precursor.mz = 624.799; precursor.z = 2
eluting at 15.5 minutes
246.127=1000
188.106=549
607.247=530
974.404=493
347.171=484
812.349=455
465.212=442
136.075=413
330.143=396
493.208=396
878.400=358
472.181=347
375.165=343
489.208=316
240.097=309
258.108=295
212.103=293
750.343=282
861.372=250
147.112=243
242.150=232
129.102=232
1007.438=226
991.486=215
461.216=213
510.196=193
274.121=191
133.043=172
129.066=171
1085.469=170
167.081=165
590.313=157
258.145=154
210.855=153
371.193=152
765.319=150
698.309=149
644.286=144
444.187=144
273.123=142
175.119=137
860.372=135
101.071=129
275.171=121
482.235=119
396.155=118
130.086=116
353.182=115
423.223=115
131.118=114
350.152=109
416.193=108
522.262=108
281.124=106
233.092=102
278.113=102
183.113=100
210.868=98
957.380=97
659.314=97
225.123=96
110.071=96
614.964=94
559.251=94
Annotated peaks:
101.071: Q immonium
129.102: y1-H2O
130.086: y1-NH3
133.043: C(cam) immonium
147.112: y1
240.097: b2-H2O
258.108: b2
258.145: y2-NH3
275.171: y2
353.182: b3-H2O
371.193: b3
489.208: int IQC[+57.0215]S
590.313: y5
750.343: y6
861.372: y7-NH3
878.400: y7
991.486: y8
Sequences that fit:
#1 EQIQC[+57.0215]SEVQK (prob. 0.99)
PTMs: carbamidomethylation on C5; Elemental formula: C50H85N15O20S; Bond coverage: 6 of 9; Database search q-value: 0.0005; Order not shown by the fragments: E1-Q2, S6-V8

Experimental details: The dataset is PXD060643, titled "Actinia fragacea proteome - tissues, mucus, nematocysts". The sample derives from Actinia fragacea. Sample conditions: material: nematocysts; extract: SDT buffer protein extract, trypsin digest. The sample was digested using trypsin. The data come from Q Exactive HF.